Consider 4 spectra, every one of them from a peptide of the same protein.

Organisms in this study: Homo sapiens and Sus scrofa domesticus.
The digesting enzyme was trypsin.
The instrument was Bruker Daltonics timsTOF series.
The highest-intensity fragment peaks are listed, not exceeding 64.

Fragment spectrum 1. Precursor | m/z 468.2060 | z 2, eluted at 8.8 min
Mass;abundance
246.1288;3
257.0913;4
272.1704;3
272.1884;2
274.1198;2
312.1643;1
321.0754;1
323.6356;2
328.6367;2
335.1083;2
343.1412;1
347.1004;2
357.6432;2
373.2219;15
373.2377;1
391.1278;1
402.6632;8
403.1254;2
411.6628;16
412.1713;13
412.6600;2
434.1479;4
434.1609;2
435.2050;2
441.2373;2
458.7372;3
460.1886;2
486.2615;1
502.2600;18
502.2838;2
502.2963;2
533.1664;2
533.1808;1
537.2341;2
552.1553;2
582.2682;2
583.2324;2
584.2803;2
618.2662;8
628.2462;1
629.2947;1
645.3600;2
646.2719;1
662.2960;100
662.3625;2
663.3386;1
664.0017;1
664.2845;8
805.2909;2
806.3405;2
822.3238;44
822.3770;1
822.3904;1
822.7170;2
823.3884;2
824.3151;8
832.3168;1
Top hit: LC[Carbamidomethyl]C[Carbamidomethyl]ETPR [near certain, 98%]
Annotated peaks: 662.2960 (y(5)), 822.3238 (y(6)), 502.2600 (y(4)), 411.6628 (y(6)^2), 373.2219 (y(3)), 402.6632 (y(6)-H2O^2), 434.1479 (b(3)), 246.1288 (a(2)), 272.1704 (y(2)), 274.1198 (b(2)), 805.2909 (y(6)-NH3), 391.1278 (int(C[Carbamidomethyl]ET))

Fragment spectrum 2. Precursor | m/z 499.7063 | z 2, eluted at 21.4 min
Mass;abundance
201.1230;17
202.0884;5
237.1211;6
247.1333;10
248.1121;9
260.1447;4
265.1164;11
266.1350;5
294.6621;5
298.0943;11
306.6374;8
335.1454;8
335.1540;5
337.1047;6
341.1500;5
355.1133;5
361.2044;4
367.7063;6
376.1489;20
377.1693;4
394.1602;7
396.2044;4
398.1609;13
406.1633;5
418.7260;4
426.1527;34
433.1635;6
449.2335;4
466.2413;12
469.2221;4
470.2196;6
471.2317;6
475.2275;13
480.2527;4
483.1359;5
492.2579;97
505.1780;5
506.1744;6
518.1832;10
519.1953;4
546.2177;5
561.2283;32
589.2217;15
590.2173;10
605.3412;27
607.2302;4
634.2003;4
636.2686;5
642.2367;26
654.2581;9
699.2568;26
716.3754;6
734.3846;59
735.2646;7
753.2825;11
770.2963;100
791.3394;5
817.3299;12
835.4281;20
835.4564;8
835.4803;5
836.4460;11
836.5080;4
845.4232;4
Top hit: DLAGHC[Carbamidomethyl]YY [near certain, 99%]
Annotated peaks: 770.2963 (y(6)), 642.2367 (y(4)), 699.2568 (y(5)), 201.1230 (a(2)), 817.3299 (b(7)), 518.1832 (int(GHC[Carbamidomethyl]Y)), 654.2581 (b(6)), 505.1780 (y(3))

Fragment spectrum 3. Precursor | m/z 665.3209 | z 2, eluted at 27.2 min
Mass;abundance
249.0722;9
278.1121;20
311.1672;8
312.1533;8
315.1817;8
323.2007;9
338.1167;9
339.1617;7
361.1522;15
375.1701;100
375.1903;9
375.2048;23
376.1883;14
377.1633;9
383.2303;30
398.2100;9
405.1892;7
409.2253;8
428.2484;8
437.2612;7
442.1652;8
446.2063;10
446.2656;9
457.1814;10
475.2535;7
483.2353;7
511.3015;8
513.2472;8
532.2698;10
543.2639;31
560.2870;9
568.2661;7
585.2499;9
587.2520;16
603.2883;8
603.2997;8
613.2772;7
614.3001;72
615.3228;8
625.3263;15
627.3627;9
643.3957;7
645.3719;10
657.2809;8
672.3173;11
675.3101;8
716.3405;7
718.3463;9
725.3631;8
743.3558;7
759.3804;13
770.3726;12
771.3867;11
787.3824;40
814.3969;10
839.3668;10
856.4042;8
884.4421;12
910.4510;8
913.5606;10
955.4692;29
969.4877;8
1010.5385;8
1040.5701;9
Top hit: LSC[Carbamidomethyl]IGGQAPAPVC[Carbamidomethyl] [near certain, 99%]
Annotated peaks: 375.1701 (y(3)), 614.3001 (y(6)), 787.3824 (b(8)), 543.2639 (y(5)), 955.4692 (b(10)), 278.1121 (y(2)), 361.1522 (b(3)), 759.3804 (a(8)), 884.4421 (b(9)), 839.3668 (y(9)-NH3), 446.2063 (y(4)), 513.2472 (b(5)-H2O), 856.4042 (y(9)), 969.4877 (y(10)), 716.3405 (b(7))

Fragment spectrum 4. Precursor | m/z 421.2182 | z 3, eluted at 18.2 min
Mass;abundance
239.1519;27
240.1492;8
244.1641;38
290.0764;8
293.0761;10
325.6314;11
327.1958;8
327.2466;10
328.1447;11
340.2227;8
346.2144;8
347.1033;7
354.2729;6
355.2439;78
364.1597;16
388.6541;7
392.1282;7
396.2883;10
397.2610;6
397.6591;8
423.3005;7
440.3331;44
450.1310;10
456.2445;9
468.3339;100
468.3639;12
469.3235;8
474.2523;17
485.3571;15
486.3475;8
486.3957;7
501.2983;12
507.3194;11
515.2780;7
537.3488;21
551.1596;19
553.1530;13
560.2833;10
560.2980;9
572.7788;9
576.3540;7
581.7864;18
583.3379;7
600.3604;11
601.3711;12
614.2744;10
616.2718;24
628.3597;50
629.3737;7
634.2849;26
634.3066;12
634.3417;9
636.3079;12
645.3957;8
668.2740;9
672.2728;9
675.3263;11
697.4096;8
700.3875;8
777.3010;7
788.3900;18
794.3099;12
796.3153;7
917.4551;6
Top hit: VRVLC[Carbamidomethyl]C[Carbamidomethyl]ETPK [near certain, 99%]
Annotated peaks: 468.3339 (b(4)), 355.2439 (b(3)), 628.3597 (b(5)), 440.3331 (a(4)), 244.1641 (y(2)), 239.1519 (b(2)-NH3), 634.2849 (y(5)), 616.2718 (y(5)-H2O), 551.1596 (int(C[Carbamidomethyl]C[Carbamidomethyl]ET)), 581.7864 (y(9)^2), 788.3900 (b(6)), 474.2523 (y(4)), 794.3099 (y(6)), 600.3604 (a(5)), 327.2466 (a(3)), 572.7788 (y(9)-H2O^2), 456.2445 (y(4)-H2O), 397.6591 (y(6)^2), 777.3010 (y(6)-NH3), 388.6541 (y(6)-H2O^2)

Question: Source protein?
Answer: Mucin-5AC (MUC5AC, P98088, Homo sapiens).